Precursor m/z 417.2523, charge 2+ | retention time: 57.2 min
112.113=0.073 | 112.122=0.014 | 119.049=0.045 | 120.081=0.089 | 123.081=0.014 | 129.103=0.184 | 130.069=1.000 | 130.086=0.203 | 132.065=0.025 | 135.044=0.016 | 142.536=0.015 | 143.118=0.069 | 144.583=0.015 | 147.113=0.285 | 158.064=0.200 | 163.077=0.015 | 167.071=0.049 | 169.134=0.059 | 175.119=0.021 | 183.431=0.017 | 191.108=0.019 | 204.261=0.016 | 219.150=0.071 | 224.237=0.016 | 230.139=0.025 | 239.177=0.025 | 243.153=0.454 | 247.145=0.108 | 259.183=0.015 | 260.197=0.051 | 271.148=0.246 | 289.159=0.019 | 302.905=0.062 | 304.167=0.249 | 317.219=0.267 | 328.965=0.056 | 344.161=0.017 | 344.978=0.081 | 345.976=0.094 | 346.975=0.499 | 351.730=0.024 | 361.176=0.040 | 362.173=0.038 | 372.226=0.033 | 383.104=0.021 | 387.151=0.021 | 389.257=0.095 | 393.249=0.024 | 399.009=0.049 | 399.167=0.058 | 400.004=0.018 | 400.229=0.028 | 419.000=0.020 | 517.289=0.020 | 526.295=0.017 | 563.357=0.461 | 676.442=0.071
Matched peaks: y1 +K = 147.113 | y2 +I = 260.197 | y3 +G = 317.219 | y5 +FV = 563.357 | y6 +I = 676.442 | b1 +[+26.0157]-M = 158.064 | b2 +I = 271.148 | b4 +FV = 517.289 | y1-18 = 129.103 | y1-17 = 130.086 | a1 = 130.069 | a2 = 243.153 | int. FV-28 = 219.150 | int. FV = 247.145 | int. FVG = 304.167 | Imm-F = 120.081
Assignment: [+26.0157]-MIFVGIK
P(correct): 0.90
Lower-ranked matches: -
Calculated monoisotopic mass: 832.4881 Da; Mass error: +2.4 ppm; Intensity explained: 68%; Bonds covered: 5 of 6; Protein: Cytochrome c (CYCS, P99999); Organism: Homo sapiens; Measured neutral mass: 832.490 Da; Order taken from the database: F3-V4

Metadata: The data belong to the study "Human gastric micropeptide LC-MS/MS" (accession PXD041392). The analysed material came from Homo sapiens. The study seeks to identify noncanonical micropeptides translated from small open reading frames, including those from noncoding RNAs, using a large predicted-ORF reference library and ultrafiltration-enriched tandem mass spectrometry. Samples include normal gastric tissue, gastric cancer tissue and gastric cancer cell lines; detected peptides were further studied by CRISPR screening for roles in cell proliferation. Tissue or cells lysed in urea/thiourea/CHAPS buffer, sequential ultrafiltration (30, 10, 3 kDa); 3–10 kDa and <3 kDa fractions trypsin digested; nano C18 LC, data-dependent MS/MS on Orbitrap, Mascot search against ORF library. Protease used: trypsin. MS instrument: Orbitrap Fusion Lumos | fragmentation: HCD.